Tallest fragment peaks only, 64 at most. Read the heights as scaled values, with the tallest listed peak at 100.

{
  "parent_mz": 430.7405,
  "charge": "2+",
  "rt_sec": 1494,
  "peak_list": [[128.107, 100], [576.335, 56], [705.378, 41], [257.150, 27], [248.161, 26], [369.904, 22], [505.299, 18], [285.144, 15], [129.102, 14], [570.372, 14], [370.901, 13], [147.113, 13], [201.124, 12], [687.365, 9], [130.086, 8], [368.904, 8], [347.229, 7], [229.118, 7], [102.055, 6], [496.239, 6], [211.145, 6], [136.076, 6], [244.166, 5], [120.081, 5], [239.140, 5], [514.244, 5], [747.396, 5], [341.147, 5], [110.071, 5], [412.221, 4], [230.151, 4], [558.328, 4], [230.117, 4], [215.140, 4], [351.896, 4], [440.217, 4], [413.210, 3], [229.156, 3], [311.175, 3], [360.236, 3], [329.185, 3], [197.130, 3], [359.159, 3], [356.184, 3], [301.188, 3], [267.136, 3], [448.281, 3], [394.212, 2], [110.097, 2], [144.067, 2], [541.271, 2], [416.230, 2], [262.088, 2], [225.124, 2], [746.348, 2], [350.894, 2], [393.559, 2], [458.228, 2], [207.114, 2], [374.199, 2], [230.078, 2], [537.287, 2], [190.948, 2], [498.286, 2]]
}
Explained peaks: 147.11 -> y1 +K | 248.16 -> y2 +T | 347.23 -> y3 +V | 448.28 -> y4 +T | 505.30 -> y5 +G | 576.34 -> y6 +A | 705.38 -> y7 +E | 285.14 -> b2 +(ac)-LE | 356.18 -> b3 +A | 129.10 -> y1-H2O | 130.09 -> y1-NH3 | 230.15 -> y2-H2O | 558.33 -> y6-H2O | 687.37 -> y7-H2O | 267.14 -> b2-H2O | 496.24 -> b5-H2O | 128.11 -> a1 | 257.15 -> a2 | 201.12 -> TV internal | 329.19 -> AGTV internal | 359.16 -> EAGT internal | 102.06 -> imm E
Assignment: (ac)-LEAGTVTK
Probability correct: 99%
Formula: C37H65N9O14
Monoisotopic mass: 859.4651 Da
Intensity explained: 67%
Protein: Arpin (ARPIN, Q7Z6K5)
Species: Homo sapiens
Residues whose order the peaks leave open: none

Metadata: Sample organism: Homo sapiens. Proteolytic enzyme: trypsin. The spectra were recorded with HCD fragmentation.